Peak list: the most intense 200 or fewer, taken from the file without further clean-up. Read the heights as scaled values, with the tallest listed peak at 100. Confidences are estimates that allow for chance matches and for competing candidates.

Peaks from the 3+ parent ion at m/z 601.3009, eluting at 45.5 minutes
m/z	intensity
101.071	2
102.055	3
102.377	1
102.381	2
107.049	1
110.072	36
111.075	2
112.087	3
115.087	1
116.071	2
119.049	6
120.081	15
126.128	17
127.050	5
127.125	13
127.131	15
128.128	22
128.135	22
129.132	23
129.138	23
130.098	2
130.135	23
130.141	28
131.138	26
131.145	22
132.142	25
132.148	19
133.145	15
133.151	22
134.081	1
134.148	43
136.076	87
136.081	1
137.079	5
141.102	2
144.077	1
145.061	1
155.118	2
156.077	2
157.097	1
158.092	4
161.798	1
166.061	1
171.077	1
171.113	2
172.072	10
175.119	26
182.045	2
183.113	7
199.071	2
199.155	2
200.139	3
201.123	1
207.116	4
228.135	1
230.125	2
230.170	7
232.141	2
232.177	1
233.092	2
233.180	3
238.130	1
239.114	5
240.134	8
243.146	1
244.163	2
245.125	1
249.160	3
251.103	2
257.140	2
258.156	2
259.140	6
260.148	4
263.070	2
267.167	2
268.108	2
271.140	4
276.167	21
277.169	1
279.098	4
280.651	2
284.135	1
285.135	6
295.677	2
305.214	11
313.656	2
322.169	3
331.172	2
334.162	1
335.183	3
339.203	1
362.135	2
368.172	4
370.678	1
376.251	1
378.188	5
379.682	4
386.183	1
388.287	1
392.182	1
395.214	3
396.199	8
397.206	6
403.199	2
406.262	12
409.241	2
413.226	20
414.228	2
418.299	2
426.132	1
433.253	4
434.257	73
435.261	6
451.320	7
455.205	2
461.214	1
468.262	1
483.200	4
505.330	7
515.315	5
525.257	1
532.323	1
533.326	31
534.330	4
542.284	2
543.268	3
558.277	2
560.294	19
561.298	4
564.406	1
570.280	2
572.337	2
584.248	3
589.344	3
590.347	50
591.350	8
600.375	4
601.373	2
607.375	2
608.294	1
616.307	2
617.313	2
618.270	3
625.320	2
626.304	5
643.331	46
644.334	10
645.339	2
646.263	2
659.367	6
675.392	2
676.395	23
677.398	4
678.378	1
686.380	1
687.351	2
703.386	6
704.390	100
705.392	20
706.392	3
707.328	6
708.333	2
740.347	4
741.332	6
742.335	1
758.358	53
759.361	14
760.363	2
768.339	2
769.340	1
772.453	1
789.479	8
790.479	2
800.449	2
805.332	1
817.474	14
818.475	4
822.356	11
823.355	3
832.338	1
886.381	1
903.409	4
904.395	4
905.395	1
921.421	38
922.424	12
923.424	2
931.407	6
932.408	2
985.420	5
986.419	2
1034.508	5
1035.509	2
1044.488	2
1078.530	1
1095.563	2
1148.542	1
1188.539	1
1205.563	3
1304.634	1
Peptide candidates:
* [TMTpro]-EVGNLYDM[Oxidation]FHTR [firm]
Modifications: a TMTpro tag on the N-terminus and oxidation on M8; Calculated monoisotopic mass: 1800.8790 Da; Mass error: +1.1 ppm; Intensity explained: 84%; Backbone bonds with an ion: 11 of 11; Species: Homo sapiens
Peak labels: 704.39 b4; 136.08 Imm-Y; 434.26 b1; 758.36 y6-CH4SO; 590.35 b3; 643.33 y5-CH4SO; 134.15 tag reporter; 921.42 y7-CH4SO; 110.07 Imm-H; 533.33 b2; 130.14 tag reporter; 175.12 y1; 131.14 tag reporter; 132.14 tag reporter; 676.40 a4; 130.14 tag reporter; 129.14 tag reporter; 129.13 tag reporter; 133.15 tag reporter; 128.13 tag reporter; 128.14 tag reporter; 131.15 tag reporter; 276.17 y2; 705.39 b4 13C; 413.23 y3; 132.15 tag reporter; 560.29 y4; 126.13 tag reporter; 133.15 tag reporter; 120.08 Imm-F; 127.13 tag reporter; 817.47 b5; 759.36 y6-CH4SO 13C; 127.13 tag reporter; 406.26 a1; 922.42 y7-CH4SO 13C; 822.36 y6; 305.21 cleaved tag; 172.07 int. GN; 644.33 y5-CH4SO 13C; 396.20 y3-NH3; 789.48 a5; 591.35 b3 13C; 505.33 a2; 435.26 b1 13C; 259.14 y2-NH3; 285.14 int. FH; 707.33 y5; 239.11 int. HT; 515.32 b2-H2O; 137.08 Imm-Y 13C; 985.42 y7; 1034.51 y8-CH4SO; 158.09 y1-NH3; 818.48 b5 13C; 368.17 int. FHT-H2O; 279.10 int. YD; 677.40 a4 13C; 561.30 y4 13C; 534.33 b2 13C; 207.12 y3++; 271.14 int. VGN; 200.14 int. NL-CO; 543.27 y4-NH3; 1205.56 y10-CH4SO; 112.09 Imm-R-NH3; 706.39 b4 13C2; 823.36 y6 13C; 102.06 Imm-E; 395.21 y3-H2O; 1035.51 y8-CH4SO 13C; 1095.56 b7; 263.07 int. DM[Oxidation]; 790.48 a5 13C; 986.42 y7 13C; 760.36 y6-CH4SO 13C2; 280.65 y4++; 258.16 y2-H2O; 414.23 y3 13C; 572.34 b3-H2O; 542.28 y4-H2O; 923.42 y7-CH4SO 13C2; 257.14 int. FH-CO; 708.33 y5 13C; 800.45 b5-NH3; 645.34 y5-CH4SO 13C2; 111.08 Imm-H 13C; 251.10 int. YD-CO; 392.18 int. LYD; 1304.63 y11-CH4SO; 1148.54 y9-CH4SO; 805.33 y6-NH3; 386.18 int. FHT; 157.10 int. VG; 228.14 int. NL; 277.17 y2 13C; 426.13 int. YDM[Oxidation]; 1078.53 b7-NH3; 144.08 int. GN-CO; 686.38 b4-H2O

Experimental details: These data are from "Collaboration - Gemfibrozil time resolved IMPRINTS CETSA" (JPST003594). The sample was prepared from Homo sapiens. Recorded for this sample: strain: PC3; fraction: 8. Peptides were produced with trypsin as the protease. The instrument in this experiment was Q Exactive; ions were fragmented by HCD.